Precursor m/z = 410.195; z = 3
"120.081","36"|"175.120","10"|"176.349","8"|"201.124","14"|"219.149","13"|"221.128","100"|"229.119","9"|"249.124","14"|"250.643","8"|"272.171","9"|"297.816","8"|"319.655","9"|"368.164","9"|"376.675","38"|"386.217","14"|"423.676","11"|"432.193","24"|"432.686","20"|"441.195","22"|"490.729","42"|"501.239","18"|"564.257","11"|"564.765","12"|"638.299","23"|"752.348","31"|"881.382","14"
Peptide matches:
1. TFVENHDNPR | near certain, 99%
Modifications: none; Elemental formula: C52H77N17O18; Calculated mass: 1227.5632 Da; Share of listed intensity explained: 89%; Bond coverage: 9 of 9; Measured neutral mass: 1227.563 Da
Identified fragments: 175.120 [y1], 272.171 [y2], 386.217 [y3], 501.239 [y4], 638.299 [y5], 319.655 [y5 2+], 752.348 [y6], 376.675 [y6 2+], 881.382 [y7], 441.195 [y7 2+], 490.729 [y8 2+], 564.257 [y9 2+], 249.124 [b2], 368.164 [y6-NH3 2+], 432.193 [y7-H2O 2+], 432.686 [y7-NH3 2+], 221.128 [a2], 201.124 [internal VE-CO], 229.119 [internal VE], 120.081 [F immonium]

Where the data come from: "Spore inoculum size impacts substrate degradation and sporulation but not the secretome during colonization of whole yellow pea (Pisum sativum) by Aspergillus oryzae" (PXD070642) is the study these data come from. The study covers Lathyrus oleraceus and Aspergillus oryzae RIB40. Aqueous extracts of colonized peas; SDC lysis, TCEP/CAA reduction-alkylation, Lys-C/trypsin digestion, C18 cleanup; nanoLC C18 85 min gradient, Orbitrap Exploris 480 DDA HCD, technical triplicates. Experimental condition: material: aqueous extract of colonized pea; time: 7 days; medium: whole yellow pea (solid-state fermentation). Proteolysis: trypsin. Instrument: Orbitrap Exploris 480.